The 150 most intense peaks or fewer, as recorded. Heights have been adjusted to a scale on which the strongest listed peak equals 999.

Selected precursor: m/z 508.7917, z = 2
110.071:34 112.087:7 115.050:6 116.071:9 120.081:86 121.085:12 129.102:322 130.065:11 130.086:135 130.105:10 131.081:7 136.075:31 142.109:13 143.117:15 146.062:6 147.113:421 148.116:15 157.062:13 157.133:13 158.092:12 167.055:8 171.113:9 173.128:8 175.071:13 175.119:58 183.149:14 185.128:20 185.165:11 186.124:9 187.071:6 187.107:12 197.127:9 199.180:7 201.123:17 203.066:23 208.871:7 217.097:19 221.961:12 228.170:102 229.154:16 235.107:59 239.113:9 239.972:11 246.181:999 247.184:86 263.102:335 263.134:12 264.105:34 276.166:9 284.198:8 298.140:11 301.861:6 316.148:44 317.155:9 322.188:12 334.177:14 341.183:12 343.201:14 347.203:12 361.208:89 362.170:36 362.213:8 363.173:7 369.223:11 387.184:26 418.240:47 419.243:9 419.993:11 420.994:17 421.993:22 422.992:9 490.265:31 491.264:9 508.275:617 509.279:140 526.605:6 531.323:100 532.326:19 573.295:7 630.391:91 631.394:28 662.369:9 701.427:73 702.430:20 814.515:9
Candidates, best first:
* SDLAVLAATR	high
Molecular formula: C43H77N13O15 | Theoretical neutral mass: 1015.5662 Da | Precursor mass error: +2.6 ppm | Share of listed intensity explained: 13% | Bond coverage: 8 of 9 | Order taken from the database: S1-D2
Explained peaks:
112.09  Imm-R-NH3
158.09  y1-NH3+
175.07  a2+
175.12  y1+
203.07  b2+
276.17  y2+
298.14  b3-H2O+
316.15  b3+
317.16  b3+ iso1
347.20  y3+
387.18  b4+
418.24  y4+
419.24  y4+ iso1
531.32  y5+
532.33  y5+ iso1
630.39  y6+
631.39  y6+ iso1
701.43  y7+
702.43  y7+ iso1
814.52  y8+

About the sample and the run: The digestion used trypsin. Instrument: Q Exactive (fragmentation by HCD).